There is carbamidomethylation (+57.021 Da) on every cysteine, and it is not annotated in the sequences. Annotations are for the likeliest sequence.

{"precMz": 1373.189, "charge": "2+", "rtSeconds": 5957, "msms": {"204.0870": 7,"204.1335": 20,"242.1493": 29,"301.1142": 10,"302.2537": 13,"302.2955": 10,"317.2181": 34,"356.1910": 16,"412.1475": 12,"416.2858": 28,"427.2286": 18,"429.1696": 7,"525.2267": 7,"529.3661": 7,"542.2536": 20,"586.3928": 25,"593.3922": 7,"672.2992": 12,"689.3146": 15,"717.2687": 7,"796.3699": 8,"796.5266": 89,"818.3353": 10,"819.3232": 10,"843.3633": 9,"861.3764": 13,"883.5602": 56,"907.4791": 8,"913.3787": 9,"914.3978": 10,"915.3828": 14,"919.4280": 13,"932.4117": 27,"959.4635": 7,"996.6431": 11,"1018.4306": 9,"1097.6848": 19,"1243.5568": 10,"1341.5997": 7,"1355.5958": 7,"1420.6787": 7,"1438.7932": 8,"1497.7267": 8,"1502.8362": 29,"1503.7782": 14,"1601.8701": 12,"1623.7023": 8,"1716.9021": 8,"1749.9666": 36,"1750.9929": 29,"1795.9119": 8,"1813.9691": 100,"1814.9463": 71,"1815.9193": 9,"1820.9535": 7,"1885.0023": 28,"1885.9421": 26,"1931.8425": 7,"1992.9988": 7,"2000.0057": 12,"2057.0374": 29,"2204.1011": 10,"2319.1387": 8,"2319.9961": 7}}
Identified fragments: y2 = 204.1335 | b2 = 242.1493 | internal NAD = 301.1142 | y3 = 317.2181 | b3 = 356.1910 | y4 = 416.2858 | b4 = 427.2286 | internal QNAD = 429.1696 | b5-NH3 = 525.2267 | y5 = 529.3661 | b5 = 542.2536 | y6 = 586.3928 | b6-NH3 = 672.2992 | b6 = 689.3146 | internal PDVEM[Oxidation]E = 717.2687 | y8 = 796.5266 | b8-H2O = 843.3633 | b8 = 861.3764 | y9 = 883.5602 | y17²⁺ = 907.4791 | b9-H2O = 914.3978 | b9-NH3 = 915.3828 | b9 = 932.4117 | y10 = 996.6431 | y11 = 1097.6848 | b12 = 1243.5568 | y15 = 1601.8701 | y16 = 1716.9021 | y17-CH4SO = 1749.9666 | y17 = 1813.9691 | y18 = 1885.0023 | b18-H2O = 1931.8425 | y19 = 2000.0057 | y20 = 2057.0374 | y21 = 2204.1011 | y22 = 2319.1387
First choice: IQNADFGDAPDVEM[Oxidation]ETLSPLGLVLGK, very high
PTMs: oxidation on M14; Elemental formula: C120H193N29O42S; Theoretical neutral mass: 2744.3579 Da; Intensity explained: 68%; Bonds covered: 20 of 25; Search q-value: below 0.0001; Protein: Uncharacterized protein (Esi_0447_0004, D7G1C8); Location: 470-495; Organism: Ectocarpus siliculosus; Observed mass: 2744.363 Da; Order not fixed by the main ion series: I1-Q2, E13-E15, P19-L20, G25-K26

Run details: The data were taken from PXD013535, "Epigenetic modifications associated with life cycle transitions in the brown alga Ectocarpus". Taxonomy: Ectocarpus siliculosus. Experimental condition: strain: Ec32; material: histones from isolated nuclei; extract: acid-extracted histones, SDS-PAGE gel band, protease digest. Protease used: trypsin. Fragmentation was carried out by HCD, with Q Exactive HF-X as the instrument.